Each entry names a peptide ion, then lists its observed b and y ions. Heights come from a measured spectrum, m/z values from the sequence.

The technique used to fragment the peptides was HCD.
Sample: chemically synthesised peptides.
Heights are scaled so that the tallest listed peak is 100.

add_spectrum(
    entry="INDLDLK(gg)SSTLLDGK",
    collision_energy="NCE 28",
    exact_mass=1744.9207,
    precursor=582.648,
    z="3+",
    Mz=[147.113,204.134,228.134,319.161,343.161,432.245,456.245,463.751,507.267,531.793,545.329,571.272,588.335,645.849,646.377,684.356,702.391,733.409,759.904,816.926,820.441,926.494,1062.579,1175.663,1290.690,1314.690],
    intensity=[16.0,29.0,29.0,65.0,34.0,41.0,7.0,2.0,4.0,26.0,23.0,31.0,22.0,15.0,36.0,15.0,20.0,38.0,41.0,63.0,100.0,4.0,18.0,6.0,8.0,4.0],
    label=["y1","y2","b2","y3","b3","y4","b4","b7²⁺","b8²⁺","y9²⁺","y5","b5","y10²⁺","y11²⁺","y6","b6","y12²⁺","y7","y13²⁺","y14²⁺","y8","b7","y9","y10","y11","b11"]
)

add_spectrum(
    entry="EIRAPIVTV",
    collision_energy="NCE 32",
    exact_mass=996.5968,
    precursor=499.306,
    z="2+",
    Mz=[118.086,219.134,284.166,318.202,340.708,390.242,399.235,440.766,470.272,567.325,680.409,755.477,779.477,880.525],
    intensity=[20.0,81.0,10.0,4.0,2.0,2.0,6.0,5.0,10.0,2.0,90.0,2.0,100.0,16.0],
    label=["y1","y2","b5²⁺","y3","b6²⁺","b7²⁺","b3","b8²⁺","b4","b5","b6","y7","b7","b8"]
)

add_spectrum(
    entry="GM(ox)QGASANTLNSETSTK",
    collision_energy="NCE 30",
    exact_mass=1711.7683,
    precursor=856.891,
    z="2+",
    Mz=[147.113,205.064,248.160,333.123,335.193,390.144,436.240,461.181,548.213,565.283,619.250,652.315,733.293,754.863,766.358,828.381,834.341,879.442,947.425,980.490,1061.468,1094.532,1165.570,1252.602,1323.639,1380.660,1508.719],
    intensity=[8.0,31.0,11.0,24.0,20.0,16.0,30.0,17.0,8.0,11.0,9.0,34.0,2.0,22.0,54.0,2.0,3.0,36.0,2.0,43.0,2.0,68.0,58.0,100.0,29.0,57.0,8.0],
    label=["y1","b2","y2","b3","y3","b4","y4","b5","b6","y5","b7","y6","b8","y15²⁺","y7","y16²⁺","b9","y8","b10","y9","b11","y10","y11","y12","y13","y14","y15"]
)

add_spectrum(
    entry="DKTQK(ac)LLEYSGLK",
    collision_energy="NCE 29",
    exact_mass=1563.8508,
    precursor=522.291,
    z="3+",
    Mz=[147.113,173.092,244.129,260.197,284.160,317.218,322.174,345.177,378.716,404.250,405.224,435.258,473.235,546.819,567.314,643.341,696.356,756.425,809.440,869.509,922.524,998.552,1092.630],
    intensity=[6.0,2.0,5.0,3.0,1.0,10.0,41.0,2.0,8.0,19.0,7.0,3.0,7.0,3.0,47.0,65.0,100.0,48.0,85.0,6.0,14.0,3.0,1.0],
    label=["y1","b3²⁺","b2","y2","y5²⁺","y3","b5²⁺","b3","b6²⁺","y4","y7²⁺","b7²⁺","b4","y9²⁺","y5","b5","y6","b6","y7","b7","y8","b8","y9"]
)

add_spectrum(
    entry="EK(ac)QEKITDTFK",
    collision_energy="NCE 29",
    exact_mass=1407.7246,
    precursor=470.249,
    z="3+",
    Mz=[147.113,294.181,300.155,306.155,343.179,395.229,428.214,450.245,510.256,611.304,640.348,685.352,724.388],
    intensity=[11.0,14.0,3.0,6.0,2.0,22.0,3.0,1.0,24.0,100.0,4.0,9.0,31.0],
    label=["y1","y2","b2","y5²⁺","b5²⁺","y3","b3","b7²⁺","y4","y5","y10²⁺","b5","y6"]
)

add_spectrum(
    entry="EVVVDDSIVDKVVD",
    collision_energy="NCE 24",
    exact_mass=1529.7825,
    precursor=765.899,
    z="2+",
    Mz=[134.045,229.118,233.113,328.187,332.182,427.255,460.277,542.282,575.304,600.311,602.309,649.846,651.843,657.309,674.372,699.380,744.341,787.456,857.425,874.488,956.494,989.515,1071.520,1104.542,1199.615,1203.610,1298.684,1302.679,1397.752],
    intensity=[4.0,83.0,100.0,75.0,4.0,19.0,13.0,6.0,24.0,61.0,2.0,61.0,5.0,6.0,35.0,21.0,11.0,10.0,14.0,14.0,16.0,16.0,17.0,52.0,29.0,44.0,90.0,22.0,2.0],
    label=["y1","b2","y2","b3","y3","b4","y4","b5","y5","b11²⁺","y11²⁺","b12²⁺","y12²⁺","b6","y6","b13²⁺","b7","y7","b8","y8","b9","y9","b10","y10","b11","y11","b12","y12","b13"]
)

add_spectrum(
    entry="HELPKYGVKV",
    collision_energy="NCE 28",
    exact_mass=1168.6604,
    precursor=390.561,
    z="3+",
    Mz=[118.086,246.181,267.109,283.171,303.174,345.250,380.193,384.706,395.745,402.271,413.216,452.287,462.751,477.246,516.808,526.798,565.334,605.341,693.429,768.404,790.482,825.425,924.494],
    intensity=[30.0,52.0,79.0,10.0,9.0,7.0,100.0,19.0,10.0,48.0,11.0,3.0,12.0,10.0,2.0,21.0,65.0,14.0,8.0,2.0,10.0,6.0,8.0],
    label=["y1","y2","b2","y5²⁺","b5²⁺","y3","b3","b6²⁺","y7²⁺","y4","b7²⁺","y8²⁺","b8²⁺","b4","y9²⁺","b9²⁺","y5","b5","y6","b6","y7","b7","b8"]
)

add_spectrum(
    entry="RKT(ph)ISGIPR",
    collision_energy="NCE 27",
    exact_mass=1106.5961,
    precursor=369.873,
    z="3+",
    Mz=[136.589,175.119,233.612,265.158,272.172,285.203,290.154,321.700,333.670,385.256,418.723,442.277,466.217,529.309,642.393,723.355],
    intensity=[4.0,19.0,6.0,5.0,64.0,84.0,1.0,2.0,2.0,10.0,1.0,69.0,1.0,100.0,19.0,1.0],
    label=["y2²⁺","y1","b3²⁺","y5²⁺","y2","b2","b4²⁺","y6²⁺","b5²⁺","y3","b7²⁺","y4","b3","y5","y6","b6"]
)

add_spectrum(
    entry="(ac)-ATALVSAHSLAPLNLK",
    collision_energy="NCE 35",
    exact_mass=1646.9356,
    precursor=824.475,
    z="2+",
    Mz=[147.113,215.103,260.197,286.140,374.240,399.224,487.324,496.798,498.292,575.833,584.377,625.367,655.414,681.909,717.427,767.951,768.498,793.420,855.530,880.452,992.589,993.536,1063.626,1064.573,1150.658,1249.726,1274.710,1362.810,1388.753],
    intensity=[12.0,22.0,12.0,100.0,14.0,59.0,3.0,5.0,18.0,3.0,54.0,4.0,15.0,2.0,2.0,1.0,6.0,8.0,17.0,11.0,17.0,10.0,7.0,31.0,20.0,10.0,3.0,3.0,4.0],
    label=["y1","b2","y2","b3","y3","b4","y4","y9²⁺","b5","y11²⁺","y5","y12²⁺","y6","y13²⁺","y14²⁺","y15²⁺","y7","b8","y8","b9","y9","b10","y10","b11","y11","y12","b13","y13","b14"]
)

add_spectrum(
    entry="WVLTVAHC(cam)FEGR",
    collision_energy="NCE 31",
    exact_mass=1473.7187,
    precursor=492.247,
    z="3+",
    Mz=[175.119,232.140,286.155,334.645,361.183,399.239,403.174,438.693,488.227,508.251,538.751,595.293,644.827,668.282,805.341,876.378,975.447,1076.494],
    intensity=[6.0,28.0,23.0,1.0,7.0,1.0,58.0,46.0,34.0,21.0,69.0,100.0,39.0,64.0,55.0,54.0,19.0,15.0],
    label=["y1","y2","b2","y5²⁺","y3","b3","y6²⁺","y7²⁺","y8²⁺","y4","y9²⁺","y10²⁺","y11²⁺","y5","y6","y7","y8","y9"]
)

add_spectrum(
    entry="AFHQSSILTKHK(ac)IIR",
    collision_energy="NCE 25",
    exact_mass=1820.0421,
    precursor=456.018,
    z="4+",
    Mz=[175.119,286.135,286.200,288.203,313.203,329.651,350.898,354.729,356.172,386.193,388.592,401.287,418.777,469.301,484.230,525.843,534.986,571.262,571.393,582.385,584.009,625.901,658.294,669.417,708.452,733.446,771.378,836.547],
    intensity=[2.0,1.0,2.0,2.0,2.0,4.0,16.0,7.0,3.0,2.0,4.0,3.0,8.0,50.0,3.0,100.0,17.0,3.0,5.0,21.0,8.0,4.0,19.0,1.0,11.0,2.0,7.0,2.0],
    label=["y1","b5²⁺","y4²⁺","y2","y7³⁺","b6²⁺","y8³⁺","y5²⁺","b3","b7²⁺","y9³⁺","y3","y6²⁺","y7²⁺","b4","y8²⁺","y13³⁺","b5","y4","y9²⁺","y14³⁺","y10²⁺","b6","y11²⁺","y5","y12²⁺","b7","y6"]
)

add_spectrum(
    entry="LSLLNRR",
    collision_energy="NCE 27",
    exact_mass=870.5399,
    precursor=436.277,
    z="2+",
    Mz=[175.119,201.123,279.677,314.207,331.220,336.219,379.735,445.263,558.347,671.431,697.436,758.463],
    intensity=[83.7,72.8,16.3,20.7,8.7,57.6,100.0,28.3,32.6,22.8,45.7,23.9],
    label=["y1","b2","y4²⁺","b3","y2","y5²⁺","y6²⁺","y3","y4","y5","b6","y6"]
)

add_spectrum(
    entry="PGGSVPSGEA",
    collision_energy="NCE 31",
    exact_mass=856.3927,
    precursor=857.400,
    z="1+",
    Mz=[155.081,212.103,276.119,299.135,363.151,398.203,460.204,495.256,559.272,582.288,768.352],
    intensity=[1.0,12.0,3.0,19.0,3.0,16.0,100.0,2.0,5.0,2.0,6.0],
    label=["b2","b3","y3","b4","y4","b5","y5","b6","y6","b7","b9"]
)

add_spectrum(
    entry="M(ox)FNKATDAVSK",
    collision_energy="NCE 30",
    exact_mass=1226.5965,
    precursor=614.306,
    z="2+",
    Mz=[147.113,234.145,295.111,333.213,404.250,467.254,519.277,537.249,540.788,608.286,620.325,691.362,709.334,824.361,895.398,933.500,994.466],
    intensity=[25.0,65.0,10.0,11.0,22.0,20.0,12.0,32.0,16.0,5.0,41.0,100.0,5.0,8.0,10.0,52.0,11.0],
    label=["y1","y2","b2","y3","y4","y9²⁺","y5","b4","y10²⁺","b5","y6","y7","b6","b7","b8","y9","b9"]
)